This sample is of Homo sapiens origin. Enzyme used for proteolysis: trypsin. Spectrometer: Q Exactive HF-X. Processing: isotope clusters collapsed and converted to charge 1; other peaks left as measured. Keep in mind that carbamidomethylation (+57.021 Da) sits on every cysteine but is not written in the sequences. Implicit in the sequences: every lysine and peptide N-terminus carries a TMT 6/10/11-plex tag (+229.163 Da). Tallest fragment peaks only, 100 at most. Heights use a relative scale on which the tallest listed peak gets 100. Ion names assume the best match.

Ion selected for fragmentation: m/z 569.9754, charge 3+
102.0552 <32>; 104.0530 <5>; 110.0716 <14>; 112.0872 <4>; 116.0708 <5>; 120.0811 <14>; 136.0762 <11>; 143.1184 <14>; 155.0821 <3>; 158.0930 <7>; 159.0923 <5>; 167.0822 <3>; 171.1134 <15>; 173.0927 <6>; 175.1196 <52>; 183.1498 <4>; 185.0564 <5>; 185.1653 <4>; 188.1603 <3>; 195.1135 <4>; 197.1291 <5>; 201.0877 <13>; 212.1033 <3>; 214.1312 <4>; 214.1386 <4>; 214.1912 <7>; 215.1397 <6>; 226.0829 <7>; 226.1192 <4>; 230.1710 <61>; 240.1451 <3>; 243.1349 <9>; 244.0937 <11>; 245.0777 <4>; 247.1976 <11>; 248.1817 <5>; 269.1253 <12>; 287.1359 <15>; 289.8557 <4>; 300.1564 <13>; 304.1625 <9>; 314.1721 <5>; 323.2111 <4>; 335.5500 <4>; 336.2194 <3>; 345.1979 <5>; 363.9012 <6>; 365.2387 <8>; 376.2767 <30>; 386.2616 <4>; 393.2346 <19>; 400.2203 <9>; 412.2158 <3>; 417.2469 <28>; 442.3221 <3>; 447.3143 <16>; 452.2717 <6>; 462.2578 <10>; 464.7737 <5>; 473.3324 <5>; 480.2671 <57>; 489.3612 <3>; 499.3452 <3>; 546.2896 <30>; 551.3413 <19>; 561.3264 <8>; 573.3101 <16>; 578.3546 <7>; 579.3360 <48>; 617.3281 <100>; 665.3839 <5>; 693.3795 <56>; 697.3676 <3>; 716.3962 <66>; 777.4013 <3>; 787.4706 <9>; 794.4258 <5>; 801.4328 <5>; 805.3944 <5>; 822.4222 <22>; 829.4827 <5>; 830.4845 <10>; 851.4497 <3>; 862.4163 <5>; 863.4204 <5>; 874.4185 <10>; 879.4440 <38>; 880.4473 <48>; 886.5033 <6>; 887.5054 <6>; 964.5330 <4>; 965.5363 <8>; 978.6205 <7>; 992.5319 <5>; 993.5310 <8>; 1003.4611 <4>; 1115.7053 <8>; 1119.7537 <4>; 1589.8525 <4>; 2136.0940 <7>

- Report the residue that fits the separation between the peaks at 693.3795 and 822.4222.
  For a gap of 129.0427, the match is glutamate (E), with residue mass 129.0426.

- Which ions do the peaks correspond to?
  y1 +R at 175.1196, y2 +E at 304.1625, y3 +I at 417.2469, y4 +E at 546.2896, y5 +A at 617.3281, y6 +V at 716.3962, y7 +L at 829.4827, y8 +G at 886.5033, b1 +Y at 393.2346, b2 +S at 480.2671, b3 +V at 579.3360, b4 +N at 693.3795, b5 +E at 822.4222, b6 +G at 879.4440, b7 +L at 992.5319, y1-NH3 at 158.0930, y2-NH3 at 287.1359, y3-NH3 at 400.2203, b2-H2O at 462.2578, b3-H2O at 561.3264, b5-NH3 at 805.3944, b6-NH3 at 862.4163, a1 at 365.2387, a2 at 452.2717, a3 at 551.3413, a4 at 665.3839, a5 at 794.4258, a6 at 851.4497, a7 at 964.5330, internal GL-CO at 143.1184, internal GL at 171.1134, internal AE-CO at 173.0927, internal AE at 201.0877, internal EI-CO at 215.1397, internal NE-H2O at 226.0829, internal EI at 243.1349, internal NE at 244.0937, internal EGL at 300.1564, internal AEI at 314.1721, Imm-E at 102.0552, Imm-R-NH3 at 112.0872, Imm-Y at 136.0762, cleaved tag at 230.1710, b6-NH3 M+1 at 863.4204, y8 M+1 at 887.5054

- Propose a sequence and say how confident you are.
  1. YSVNEGLVAEIER (99%)

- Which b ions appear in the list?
  b1, b2, b3, b4, b5, b6 and b7.

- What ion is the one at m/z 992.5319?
  m/z 992.5319 is b7: the first 7 residues (YSVNEGL), charge 1+.

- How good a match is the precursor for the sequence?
  The calculated m/z comes out at 569.9753, for an error of +0.1 ppm.